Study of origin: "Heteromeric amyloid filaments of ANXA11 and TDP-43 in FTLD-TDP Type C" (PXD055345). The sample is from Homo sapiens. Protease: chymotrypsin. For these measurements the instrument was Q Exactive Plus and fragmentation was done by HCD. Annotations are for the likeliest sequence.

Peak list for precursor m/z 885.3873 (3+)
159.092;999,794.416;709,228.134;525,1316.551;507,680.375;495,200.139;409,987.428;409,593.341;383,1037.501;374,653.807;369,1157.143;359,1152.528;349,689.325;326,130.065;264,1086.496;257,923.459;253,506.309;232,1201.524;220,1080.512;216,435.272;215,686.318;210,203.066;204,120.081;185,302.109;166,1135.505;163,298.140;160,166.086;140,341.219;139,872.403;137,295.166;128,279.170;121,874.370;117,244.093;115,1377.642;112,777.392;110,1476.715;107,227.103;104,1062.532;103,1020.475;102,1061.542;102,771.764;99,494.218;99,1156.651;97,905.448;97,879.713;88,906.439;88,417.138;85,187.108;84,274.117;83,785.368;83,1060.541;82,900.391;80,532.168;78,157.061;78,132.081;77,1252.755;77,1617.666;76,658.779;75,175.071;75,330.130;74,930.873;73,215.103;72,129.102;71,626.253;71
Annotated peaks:
ion	m/z
y1 +F	166.086
y2 +L	279.170
y3 +R	435.272
y4 +A	506.309
y5 +S	593.341
y6 +S	680.375
y7 +N	794.416
y8 +E	923.459
y9 +N	1037.501
y10 +D	1152.528
b2 +SD	203.066
b6	686.318
b7 +W	872.403
b8 +D	987.428
b8(2+)	494.218
b9 +V	1086.496
b10 +D	1201.524
b11 +D	1316.551
b11(2+)	658.779
b13 +WD	1617.666
b15(2+) +NE	930.873
y7-NH3	777.392
y8-H2O	905.448
y8-NH3	906.439
y9-NH3	1020.475
y10-NH3	1135.505
a2	175.071
precursor-NH3(3+)	879.713
internal-DV-CO	187.108
internal-DV	215.103
internal-NE	244.093
internal-DVD	330.130
internal-DDW	417.138
internal-DDWD	532.168
F immonium	120.081
W immonium	159.092
Likeliest peptide: SDVNNRWDVDDWDNENSSARLF (near certain)
Modifications: none
Chemical formula: C112H160N34O42
Intensity explained: 63%
Bonds covered: 17 of 21
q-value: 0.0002
Precursor neutral mass: 2653.140 Da